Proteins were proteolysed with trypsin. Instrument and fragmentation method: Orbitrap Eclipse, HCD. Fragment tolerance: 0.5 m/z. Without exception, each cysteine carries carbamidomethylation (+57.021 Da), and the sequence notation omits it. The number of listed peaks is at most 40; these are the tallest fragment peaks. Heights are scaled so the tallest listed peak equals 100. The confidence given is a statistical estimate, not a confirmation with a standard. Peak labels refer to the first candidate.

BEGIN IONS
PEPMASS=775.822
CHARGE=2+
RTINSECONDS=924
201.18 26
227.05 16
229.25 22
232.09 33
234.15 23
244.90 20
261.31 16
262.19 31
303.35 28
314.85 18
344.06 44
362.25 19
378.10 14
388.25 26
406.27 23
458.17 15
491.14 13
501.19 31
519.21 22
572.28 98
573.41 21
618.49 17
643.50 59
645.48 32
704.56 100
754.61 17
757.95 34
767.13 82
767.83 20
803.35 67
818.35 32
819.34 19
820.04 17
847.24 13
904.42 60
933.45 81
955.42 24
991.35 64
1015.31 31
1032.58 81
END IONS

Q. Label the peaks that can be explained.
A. 232.09 = y2 +GR, 572.28 = y5 +PQD, 643.50 = y6 +A, 803.35 = y7 +C, 904.42 = y8 +T, 991.35 = y9 +S, 229.25 = b2 +VE, 344.06 = b3 +D, 458.17 = y4-NH3, 201.18 = a2, 767.13 = precursor-H2O²⁺, 573.41 = y5 M+1

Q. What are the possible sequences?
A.
  VEDESSTCAPQDGR (0.99)

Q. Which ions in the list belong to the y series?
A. y2, y5, y6, y7, y8 and y9.

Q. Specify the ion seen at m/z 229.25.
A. The m/z 229.25 peak is b2, meaning the first 2 residues (VE), charge 1+.

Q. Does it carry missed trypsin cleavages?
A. The peptide contains none.